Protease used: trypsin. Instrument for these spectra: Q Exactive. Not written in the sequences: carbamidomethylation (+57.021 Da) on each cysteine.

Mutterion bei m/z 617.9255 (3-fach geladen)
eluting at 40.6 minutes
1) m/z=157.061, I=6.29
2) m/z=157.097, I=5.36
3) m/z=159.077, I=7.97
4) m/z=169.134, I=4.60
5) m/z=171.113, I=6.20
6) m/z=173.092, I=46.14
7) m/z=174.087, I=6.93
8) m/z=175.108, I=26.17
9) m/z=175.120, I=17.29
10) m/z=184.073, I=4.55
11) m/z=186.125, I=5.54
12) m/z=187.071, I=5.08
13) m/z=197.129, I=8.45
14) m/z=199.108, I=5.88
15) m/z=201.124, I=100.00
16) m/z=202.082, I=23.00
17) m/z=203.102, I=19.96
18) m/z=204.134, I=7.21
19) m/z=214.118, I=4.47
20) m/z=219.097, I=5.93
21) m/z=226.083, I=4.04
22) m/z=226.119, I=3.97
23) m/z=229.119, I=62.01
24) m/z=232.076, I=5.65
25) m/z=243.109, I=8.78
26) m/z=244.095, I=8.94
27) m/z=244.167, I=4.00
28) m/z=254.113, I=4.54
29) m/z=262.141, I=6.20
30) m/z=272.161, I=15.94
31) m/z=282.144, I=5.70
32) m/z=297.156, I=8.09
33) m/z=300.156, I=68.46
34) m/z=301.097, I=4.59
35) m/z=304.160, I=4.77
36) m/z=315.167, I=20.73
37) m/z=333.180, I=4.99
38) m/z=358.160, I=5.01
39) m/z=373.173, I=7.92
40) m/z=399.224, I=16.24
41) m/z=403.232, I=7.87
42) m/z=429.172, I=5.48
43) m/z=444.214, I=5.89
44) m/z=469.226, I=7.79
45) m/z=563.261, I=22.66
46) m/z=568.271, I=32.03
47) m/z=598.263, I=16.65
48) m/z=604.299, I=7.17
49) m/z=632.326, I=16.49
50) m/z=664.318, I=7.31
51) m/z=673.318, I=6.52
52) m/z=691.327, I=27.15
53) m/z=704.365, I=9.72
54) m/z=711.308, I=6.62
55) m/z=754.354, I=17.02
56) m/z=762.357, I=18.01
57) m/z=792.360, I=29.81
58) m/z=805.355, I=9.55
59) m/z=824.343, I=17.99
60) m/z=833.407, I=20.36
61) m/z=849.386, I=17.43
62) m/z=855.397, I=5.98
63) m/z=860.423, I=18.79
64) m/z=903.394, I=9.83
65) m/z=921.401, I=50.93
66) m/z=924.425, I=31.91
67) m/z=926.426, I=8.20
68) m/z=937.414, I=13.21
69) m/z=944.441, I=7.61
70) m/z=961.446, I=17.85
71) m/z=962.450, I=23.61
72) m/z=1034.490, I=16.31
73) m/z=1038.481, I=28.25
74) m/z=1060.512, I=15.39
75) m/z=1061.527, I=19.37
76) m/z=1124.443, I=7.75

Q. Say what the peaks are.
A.
* 175.12 = y1
* 201.12 = a2
* 229.12 = b2
* 282.14 = internal IGE-H2O
* 300.16 = internal IGE
* 304.16 = y2
* 373.17 = y6-NH3^2
* 403.23 = y3
* 429.17 = internal GENQ
* 563.26 = y4
* 673.32 = y5-H2O
* 691.33 = y5
* 711.31 = b7-NH3
* 762.36 = y6
* 849.39 = y7
* 1124.44 = y9

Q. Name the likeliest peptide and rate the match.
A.
- DIGENQADCSAQCVER, probability 99%

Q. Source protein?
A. Uncharacterized protein (THAPS_25387, B5YLZ3, Thalassiosira pseudonana), residues 64 to 79.

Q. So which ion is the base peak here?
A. m/z 201.124 = a2; the first 2 residues (DI), charge 1+, minus CO.

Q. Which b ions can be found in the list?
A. b2.